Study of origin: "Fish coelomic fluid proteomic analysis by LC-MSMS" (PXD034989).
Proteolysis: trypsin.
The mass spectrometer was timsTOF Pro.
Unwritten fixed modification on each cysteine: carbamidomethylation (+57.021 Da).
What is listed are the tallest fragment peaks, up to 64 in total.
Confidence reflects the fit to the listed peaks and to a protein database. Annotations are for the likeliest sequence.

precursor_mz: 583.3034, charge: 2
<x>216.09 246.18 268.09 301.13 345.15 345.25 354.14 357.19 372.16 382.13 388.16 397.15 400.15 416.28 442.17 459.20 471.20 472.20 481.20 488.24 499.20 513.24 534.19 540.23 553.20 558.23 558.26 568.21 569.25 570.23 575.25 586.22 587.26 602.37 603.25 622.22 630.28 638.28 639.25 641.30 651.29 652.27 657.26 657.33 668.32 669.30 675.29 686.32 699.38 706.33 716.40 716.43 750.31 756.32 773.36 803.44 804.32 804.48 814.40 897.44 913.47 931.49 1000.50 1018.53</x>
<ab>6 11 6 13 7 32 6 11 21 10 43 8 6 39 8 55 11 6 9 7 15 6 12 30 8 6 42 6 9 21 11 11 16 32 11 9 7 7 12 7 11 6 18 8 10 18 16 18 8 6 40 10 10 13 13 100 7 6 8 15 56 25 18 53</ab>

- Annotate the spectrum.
  246.18: y2
345.25: y3
416.28: y4
602.37: y5
716.40: y6
803.44: y7
931.49: y8
1018.53: y9
750.31: b6
699.38: y6-NH3
913.47: y8-H2O
1000.50: y9-H2O
345.15: b3-H2O
804.32: b7-NH3
301.13: int. NW
357.19: int. WAV
372.16: int. NWA
388.16: int. SNW
459.20: int. SNWA

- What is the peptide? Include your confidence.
  FSQSNWAVVK (prob. 99%)